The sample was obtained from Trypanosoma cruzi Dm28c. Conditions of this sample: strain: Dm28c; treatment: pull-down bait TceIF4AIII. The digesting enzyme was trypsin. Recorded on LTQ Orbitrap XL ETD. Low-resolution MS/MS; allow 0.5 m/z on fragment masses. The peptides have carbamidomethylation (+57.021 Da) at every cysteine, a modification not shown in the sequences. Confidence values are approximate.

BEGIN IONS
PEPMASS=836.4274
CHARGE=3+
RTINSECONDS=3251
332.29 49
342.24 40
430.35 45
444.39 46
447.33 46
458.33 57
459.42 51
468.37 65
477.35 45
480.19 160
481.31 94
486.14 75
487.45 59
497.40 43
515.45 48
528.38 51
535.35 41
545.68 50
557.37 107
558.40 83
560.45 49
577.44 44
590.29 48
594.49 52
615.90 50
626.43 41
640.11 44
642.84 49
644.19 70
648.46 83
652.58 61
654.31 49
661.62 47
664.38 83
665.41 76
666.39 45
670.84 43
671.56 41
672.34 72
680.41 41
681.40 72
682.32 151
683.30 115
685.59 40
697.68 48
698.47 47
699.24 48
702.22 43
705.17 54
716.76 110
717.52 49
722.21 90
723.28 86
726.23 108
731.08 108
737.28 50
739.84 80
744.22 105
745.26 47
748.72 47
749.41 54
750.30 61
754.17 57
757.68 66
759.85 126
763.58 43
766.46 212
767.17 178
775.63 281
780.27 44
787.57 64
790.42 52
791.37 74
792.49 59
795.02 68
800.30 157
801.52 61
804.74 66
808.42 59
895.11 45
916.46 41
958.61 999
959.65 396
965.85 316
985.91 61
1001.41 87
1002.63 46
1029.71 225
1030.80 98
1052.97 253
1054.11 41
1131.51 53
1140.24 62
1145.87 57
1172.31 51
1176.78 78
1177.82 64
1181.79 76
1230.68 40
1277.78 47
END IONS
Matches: {"VETGTM(+15.99)KPGDVVTFAPANVTTEVK": 0.99}
Modifications: oxidation on M6; Molecular formula: C109H179N27O38S; Monoisotopic mass: 2506.2625 Da; Error: -0.9 ppm; Intensity explained: 33%; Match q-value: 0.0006; Species: Trypanosoma cruzi
Fragment matches: 958.61 = y9, 959.65 = y9 13C, 965.85 = b19^2+, 775.63 = b15^2+, 1029.71 = y10, 766.46 = b15-H2O^2+, 731.08 = b14-H2O^2+, 1030.80 = y10 13C, 739.84 = b14^2+, 790.42 = y7, 1277.78 = y12, 577.44 = y5, 1230.68 = b12